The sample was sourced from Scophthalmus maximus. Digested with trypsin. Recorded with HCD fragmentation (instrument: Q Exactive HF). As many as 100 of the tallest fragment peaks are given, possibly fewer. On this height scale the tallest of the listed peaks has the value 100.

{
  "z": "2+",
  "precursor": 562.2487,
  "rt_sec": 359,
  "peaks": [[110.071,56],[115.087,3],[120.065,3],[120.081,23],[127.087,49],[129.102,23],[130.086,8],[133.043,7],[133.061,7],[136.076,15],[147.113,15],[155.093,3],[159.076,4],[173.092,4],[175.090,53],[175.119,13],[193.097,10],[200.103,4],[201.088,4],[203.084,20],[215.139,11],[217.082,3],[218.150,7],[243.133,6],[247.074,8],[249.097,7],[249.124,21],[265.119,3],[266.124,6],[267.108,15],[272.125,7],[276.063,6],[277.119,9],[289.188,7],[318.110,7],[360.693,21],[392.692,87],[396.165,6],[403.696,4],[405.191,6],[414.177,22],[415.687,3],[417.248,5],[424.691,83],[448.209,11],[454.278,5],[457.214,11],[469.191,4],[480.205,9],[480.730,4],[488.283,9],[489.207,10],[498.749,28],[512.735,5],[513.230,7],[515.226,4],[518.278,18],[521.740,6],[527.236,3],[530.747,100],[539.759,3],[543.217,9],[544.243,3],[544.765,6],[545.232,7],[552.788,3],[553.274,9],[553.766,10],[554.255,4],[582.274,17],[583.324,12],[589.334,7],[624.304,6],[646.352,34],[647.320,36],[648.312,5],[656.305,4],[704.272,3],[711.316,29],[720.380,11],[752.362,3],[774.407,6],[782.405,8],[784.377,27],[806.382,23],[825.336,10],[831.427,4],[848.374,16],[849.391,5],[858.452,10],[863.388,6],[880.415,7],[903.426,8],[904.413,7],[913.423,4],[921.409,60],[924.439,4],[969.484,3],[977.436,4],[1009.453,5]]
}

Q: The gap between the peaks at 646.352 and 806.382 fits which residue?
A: The interval measures 160.030 and matches cysteine (C) with carbamidomethylation, residue mass 160.031.

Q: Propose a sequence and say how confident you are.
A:
#1 AMDC[+57.0215]GTAQAAK, 99%

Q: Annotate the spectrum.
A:
mz,ion
129.102,y1-H2O
130.086,y1-NH3
133.043,immonium C(cam)
147.113,y1
175.090,a2
203.084,b2
218.150,y2
289.188,y3
318.110,b3
403.696,y8(2+)
417.248,y4
488.283,y5
589.334,y6
646.352,y7
806.382,y8
921.409,y9
Probable second peptide in the scan: FEHELM[+15.9949]M[+15.9949]R (2+), giving y1 175.119, b2 277.119, b3 414.177, y3 469.191, b4 543.217, y4 582.274, b5 656.305, y5 711.316, y6 848.374